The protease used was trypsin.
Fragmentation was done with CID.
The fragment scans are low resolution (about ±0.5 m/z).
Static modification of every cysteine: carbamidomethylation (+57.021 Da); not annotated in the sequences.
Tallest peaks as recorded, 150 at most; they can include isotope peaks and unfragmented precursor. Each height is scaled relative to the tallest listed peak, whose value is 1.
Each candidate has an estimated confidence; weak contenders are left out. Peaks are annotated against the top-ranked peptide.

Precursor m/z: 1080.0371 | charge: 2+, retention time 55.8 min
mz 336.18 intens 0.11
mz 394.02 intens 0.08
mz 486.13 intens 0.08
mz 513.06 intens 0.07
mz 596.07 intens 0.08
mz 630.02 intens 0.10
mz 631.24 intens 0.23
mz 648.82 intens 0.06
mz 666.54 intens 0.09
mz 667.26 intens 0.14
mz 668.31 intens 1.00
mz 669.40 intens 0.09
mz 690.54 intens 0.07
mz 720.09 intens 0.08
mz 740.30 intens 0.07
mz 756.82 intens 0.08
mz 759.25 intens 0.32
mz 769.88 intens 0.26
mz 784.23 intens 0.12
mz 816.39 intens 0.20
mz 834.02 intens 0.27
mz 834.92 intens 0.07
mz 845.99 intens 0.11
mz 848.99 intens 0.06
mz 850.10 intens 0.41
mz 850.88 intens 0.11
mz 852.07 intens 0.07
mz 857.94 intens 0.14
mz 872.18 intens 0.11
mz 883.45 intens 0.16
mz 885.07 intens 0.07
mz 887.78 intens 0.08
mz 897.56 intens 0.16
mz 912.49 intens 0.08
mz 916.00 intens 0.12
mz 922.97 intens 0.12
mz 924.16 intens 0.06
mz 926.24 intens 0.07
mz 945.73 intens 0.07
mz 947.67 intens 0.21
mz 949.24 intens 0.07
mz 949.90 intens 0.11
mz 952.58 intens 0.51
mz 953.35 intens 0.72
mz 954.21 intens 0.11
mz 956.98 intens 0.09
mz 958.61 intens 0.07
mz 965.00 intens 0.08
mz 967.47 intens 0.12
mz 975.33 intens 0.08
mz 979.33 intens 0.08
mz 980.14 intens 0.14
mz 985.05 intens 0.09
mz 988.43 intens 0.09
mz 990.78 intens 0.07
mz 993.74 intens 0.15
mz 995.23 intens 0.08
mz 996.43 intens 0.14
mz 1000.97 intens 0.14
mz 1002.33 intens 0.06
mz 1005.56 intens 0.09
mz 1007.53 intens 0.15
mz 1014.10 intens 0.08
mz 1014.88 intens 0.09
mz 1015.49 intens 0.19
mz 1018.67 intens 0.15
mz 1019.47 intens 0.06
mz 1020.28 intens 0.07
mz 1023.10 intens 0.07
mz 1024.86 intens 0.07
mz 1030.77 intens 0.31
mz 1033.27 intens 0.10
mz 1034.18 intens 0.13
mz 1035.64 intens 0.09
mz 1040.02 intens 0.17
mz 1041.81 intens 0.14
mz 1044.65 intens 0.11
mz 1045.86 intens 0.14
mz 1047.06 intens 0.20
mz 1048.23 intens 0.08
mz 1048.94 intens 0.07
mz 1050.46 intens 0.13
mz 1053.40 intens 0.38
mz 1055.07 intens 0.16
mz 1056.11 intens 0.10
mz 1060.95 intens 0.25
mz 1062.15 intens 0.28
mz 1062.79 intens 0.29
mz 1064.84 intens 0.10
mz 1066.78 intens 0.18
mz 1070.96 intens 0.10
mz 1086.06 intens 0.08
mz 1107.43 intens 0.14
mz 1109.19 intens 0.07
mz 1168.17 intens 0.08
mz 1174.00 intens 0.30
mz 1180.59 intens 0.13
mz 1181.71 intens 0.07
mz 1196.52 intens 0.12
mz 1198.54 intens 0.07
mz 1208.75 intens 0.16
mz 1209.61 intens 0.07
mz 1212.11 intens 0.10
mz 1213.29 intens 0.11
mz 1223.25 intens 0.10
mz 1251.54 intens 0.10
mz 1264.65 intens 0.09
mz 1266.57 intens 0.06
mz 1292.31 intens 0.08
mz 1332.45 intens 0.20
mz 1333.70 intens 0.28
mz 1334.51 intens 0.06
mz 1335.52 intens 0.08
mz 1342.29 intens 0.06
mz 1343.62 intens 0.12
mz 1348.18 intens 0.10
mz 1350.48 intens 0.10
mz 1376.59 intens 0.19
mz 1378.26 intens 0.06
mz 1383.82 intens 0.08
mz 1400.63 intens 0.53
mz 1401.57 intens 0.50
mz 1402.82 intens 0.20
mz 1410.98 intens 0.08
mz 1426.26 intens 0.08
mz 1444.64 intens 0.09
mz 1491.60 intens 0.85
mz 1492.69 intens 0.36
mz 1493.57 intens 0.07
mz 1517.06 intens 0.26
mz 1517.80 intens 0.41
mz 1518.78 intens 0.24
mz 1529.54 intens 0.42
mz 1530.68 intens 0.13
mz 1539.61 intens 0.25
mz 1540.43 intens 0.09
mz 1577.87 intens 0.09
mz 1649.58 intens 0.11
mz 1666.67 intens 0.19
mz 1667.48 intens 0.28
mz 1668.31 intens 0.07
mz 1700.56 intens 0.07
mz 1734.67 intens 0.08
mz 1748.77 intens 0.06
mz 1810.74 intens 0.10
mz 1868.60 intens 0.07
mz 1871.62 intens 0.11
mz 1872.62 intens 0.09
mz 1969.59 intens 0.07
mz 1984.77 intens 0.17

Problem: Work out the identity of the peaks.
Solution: y6 (668.31), y11 (1180.59), y12 (1343.62), y13 (1400.63), y14 (1529.54), y15 (1666.67), y15++ (834.02), y16++ (883.45), y17++ (956.98), y18++ (1030.77), b3 (394.02), b6 (759.25), b7 (816.39), b8 (979.33), b9 (1107.43), b12 (1376.59), b13 (1491.60), b16 (1734.67), b17 (1871.62), b18 (1984.77), y16-NH3 (1748.77), prec-H2O++ (1070.96), y6 iso1 (669.40), y11 iso1 (1181.71), y13 iso1 (1401.57), b13 iso1 (1492.69), b17 iso1 (1872.62)

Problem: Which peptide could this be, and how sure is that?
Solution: VFFVHEGYQGLVDGGEHIR
Certainty: 0.99
Not ruled out: none close

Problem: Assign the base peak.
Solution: m/z: 668.31 | Ion: y6 | Description: the last 6 residues (GGEHIR), charge 1+

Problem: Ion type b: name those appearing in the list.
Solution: b3, b6, b7, b8, b9, b12, b13, b16, b17 and b18.

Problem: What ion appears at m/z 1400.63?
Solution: m/z 1400.63 = y13; the last 13 residues (GYQGLVDGGEHIR), charge 1+.

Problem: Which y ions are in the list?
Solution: y6, y11, y12, y13, y14, y15, y16, y17 and y18.